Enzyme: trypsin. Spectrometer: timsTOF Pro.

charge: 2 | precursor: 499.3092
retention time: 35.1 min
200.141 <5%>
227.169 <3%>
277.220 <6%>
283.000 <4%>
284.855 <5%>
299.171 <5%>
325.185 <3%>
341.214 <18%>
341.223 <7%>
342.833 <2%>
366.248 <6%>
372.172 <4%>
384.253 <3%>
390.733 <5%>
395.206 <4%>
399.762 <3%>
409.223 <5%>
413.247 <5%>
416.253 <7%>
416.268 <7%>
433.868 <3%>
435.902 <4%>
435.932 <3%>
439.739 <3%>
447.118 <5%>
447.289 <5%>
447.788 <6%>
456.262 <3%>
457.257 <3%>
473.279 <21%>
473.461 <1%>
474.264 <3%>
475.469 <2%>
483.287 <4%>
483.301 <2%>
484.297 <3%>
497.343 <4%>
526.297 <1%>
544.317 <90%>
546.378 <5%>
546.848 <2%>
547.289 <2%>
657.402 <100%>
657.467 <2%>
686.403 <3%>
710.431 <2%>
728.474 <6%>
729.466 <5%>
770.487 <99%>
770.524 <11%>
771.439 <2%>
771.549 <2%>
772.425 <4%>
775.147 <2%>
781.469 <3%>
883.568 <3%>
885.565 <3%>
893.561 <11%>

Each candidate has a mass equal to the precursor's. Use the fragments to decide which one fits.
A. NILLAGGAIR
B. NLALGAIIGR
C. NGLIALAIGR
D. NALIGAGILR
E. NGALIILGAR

A
How many b and y ions match? 8 for A, 3 for B, 2 for C, 3 for D and 2 for E.

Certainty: 0.99
Labelled peaks: {"a2": 200.141, "int. LAGG": 299.171, "b3": 341.214, "y4": 416.268, "y5-NH3": 456.262, "y5": 473.279, "y6": 544.317, "y7": 657.402, "b8": 710.431, "y8": 770.487, "y9": 883.568}